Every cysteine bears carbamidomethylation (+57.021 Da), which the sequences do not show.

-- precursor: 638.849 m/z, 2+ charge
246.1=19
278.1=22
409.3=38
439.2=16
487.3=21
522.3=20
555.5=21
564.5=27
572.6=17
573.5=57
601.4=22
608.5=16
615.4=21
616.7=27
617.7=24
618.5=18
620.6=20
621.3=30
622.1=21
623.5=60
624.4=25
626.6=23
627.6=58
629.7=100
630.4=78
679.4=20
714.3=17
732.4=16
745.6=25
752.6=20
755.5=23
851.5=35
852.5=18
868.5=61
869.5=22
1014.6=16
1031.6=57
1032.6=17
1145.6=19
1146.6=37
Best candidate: IVGNSGLNIYNL - 90%
Mods: none | Theoretical neutral mass: 1275.6823 Da | Share of listed intensity explained: 38% | Backbone bonds with an ion: 4 of 11 | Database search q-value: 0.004 | Protein match: Lysosomal protective protein (CTSA, P10619) | Protein positions: 266-277 | Protein's organism: Homo sapiens | Neutral mass: 1275.683 Da | Termini: one end was not made by the enzyme | Stretches of unproven order: I1-N8
Fragment assignments:
246.1=19 [y2]
278.1=22 [?]
409.3=38 [y3]
439.2=16 [?]
487.3=21 [?]
522.3=20 [y4]
555.5=21 [?]
564.5=27 [?]
572.6=17 [?]
573.5=57 [?]
601.4=22 [?]
608.5=16 [?]
615.4=21 [?]
616.7=27 [?]
617.7=24 [?]
618.5=18 [?]
620.6=20 [?]
621.3=30 [?]
622.1=21 [?]
623.5=60 [?]
624.4=25 [?]
626.6=23 [?]
627.6=58 [?]
629.7=100 [p-H2O++]
630.4=78 [?]
679.4=20 [?]
714.3=17 [?]
732.4=16 [y6-NH3]
745.6=25 [?]
752.6=20 [?]
755.5=23 [b8]
851.5=35 [b9-NH3]
852.5=18 [b9-NH3 13C]
868.5=61 [b9]
869.5=22 [b9 13C]
1014.6=16 [b10-NH3]
1031.6=57 [b10]
1032.6=17 [b10 13C]
1145.6=19 [b11]
1146.6=37 [?]

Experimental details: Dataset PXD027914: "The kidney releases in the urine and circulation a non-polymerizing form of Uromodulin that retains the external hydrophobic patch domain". Derived from Homo sapiens. Conditions of this sample: method: Orbitrap Fusion Lumos, trypsin digest, CID. The sample was digested using trypsin. The experiment used CID for fragmentation. Fragment masses are of low resolution, good to about 0.5 m/z.